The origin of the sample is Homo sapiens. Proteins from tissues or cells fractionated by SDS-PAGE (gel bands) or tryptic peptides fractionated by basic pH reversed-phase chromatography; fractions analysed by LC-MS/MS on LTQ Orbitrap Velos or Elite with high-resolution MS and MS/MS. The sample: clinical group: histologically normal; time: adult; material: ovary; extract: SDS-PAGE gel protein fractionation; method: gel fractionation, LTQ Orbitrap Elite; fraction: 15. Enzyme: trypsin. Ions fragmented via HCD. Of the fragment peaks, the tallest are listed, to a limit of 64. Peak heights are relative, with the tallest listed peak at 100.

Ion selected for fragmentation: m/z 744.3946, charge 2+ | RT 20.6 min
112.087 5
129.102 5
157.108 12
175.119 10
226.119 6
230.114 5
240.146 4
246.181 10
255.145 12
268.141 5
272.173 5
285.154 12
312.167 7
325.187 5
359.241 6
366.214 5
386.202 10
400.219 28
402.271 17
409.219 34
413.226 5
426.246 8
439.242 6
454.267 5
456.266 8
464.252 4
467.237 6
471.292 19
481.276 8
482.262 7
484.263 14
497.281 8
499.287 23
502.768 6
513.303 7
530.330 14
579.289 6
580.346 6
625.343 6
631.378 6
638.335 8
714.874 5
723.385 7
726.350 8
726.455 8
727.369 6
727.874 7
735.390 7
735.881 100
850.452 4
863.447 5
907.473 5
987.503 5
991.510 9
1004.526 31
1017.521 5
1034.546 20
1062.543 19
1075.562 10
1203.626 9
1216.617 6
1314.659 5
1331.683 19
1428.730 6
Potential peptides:
1. RQQAPGPQQAPGPR (99%)
Modified residues: none; Molecular formula: C62H102N24O19; Mass error: -0.4 ppm; Share of listed intensity explained: 61%; From protein: Y-box-binding protein 2 (YBX2, Q9Y2T7); Residues: 329-342
Fragment ions:
imm(R-NH3): 112.087
y1-H2O: 157.108
y1: 175.119
internal-PQ: 226.119
y2-NH3: 255.145
b2-NH3: 268.141
y2: 272.173
y3-NH3: 312.167
y4-NH3: 409.219
b3: 413.226
y4: 426.246
a4: 456.266
b4-NH3: 467.237
b4: 484.263
y5: 497.281
y10^2+: 502.768
internal-PGPQQA: 579.289
y6: 625.343
b6: 638.335
b7: 735.390
prec-NH3^2+: 735.881
y8: 850.452
b8: 863.447
y9: 907.473
y10-NH3: 987.503
b9: 991.510
y10: 1004.526
a10: 1034.546
b10: 1062.543
y11: 1075.562
y12: 1203.626
b12: 1216.617
y13-NH3: 1314.659
y13: 1331.683